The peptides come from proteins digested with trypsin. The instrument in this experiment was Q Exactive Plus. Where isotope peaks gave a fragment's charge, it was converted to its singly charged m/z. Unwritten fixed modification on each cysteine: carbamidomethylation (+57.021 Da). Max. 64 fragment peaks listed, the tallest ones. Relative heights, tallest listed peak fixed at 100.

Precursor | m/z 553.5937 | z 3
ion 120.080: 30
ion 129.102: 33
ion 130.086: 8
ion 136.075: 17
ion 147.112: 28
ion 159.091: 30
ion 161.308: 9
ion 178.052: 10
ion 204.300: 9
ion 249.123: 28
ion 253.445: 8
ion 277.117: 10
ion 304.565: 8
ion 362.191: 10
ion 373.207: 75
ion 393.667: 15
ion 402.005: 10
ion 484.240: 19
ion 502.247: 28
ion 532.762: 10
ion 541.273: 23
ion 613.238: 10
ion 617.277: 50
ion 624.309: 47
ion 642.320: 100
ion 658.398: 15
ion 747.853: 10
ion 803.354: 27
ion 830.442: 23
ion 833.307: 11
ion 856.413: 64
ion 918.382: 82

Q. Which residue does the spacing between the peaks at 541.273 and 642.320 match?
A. gap=101.047; residue=threonine (T); residue mass=101.048

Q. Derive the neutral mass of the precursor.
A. From (m/z − 1.00728) × 3 we get 1657.759 Da.

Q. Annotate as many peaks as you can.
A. 642.32: b6, 918.38: y7, 373.21: y3, 856.41: b8, 617.28: y5, 624.31: b6-H2O, 129.10: y1-H2O, 159.09: imm W, 502.25: y4, 147.11: y1, 803.35: y6, 541.27: b5, 484.24: y4-H2O, 393.67: y6-NH3²⁺, 362.19: b7-H2O²⁺, 130.09: y1-NH3

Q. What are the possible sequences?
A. TGRPETVDWDEPEK, 99%

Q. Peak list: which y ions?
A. y1, y3, y4, y5, y6 and y7.

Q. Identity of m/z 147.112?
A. Peak m/z 147.112 -> y1: the last residue (K), charge 1+.

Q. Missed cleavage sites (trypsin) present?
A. None present.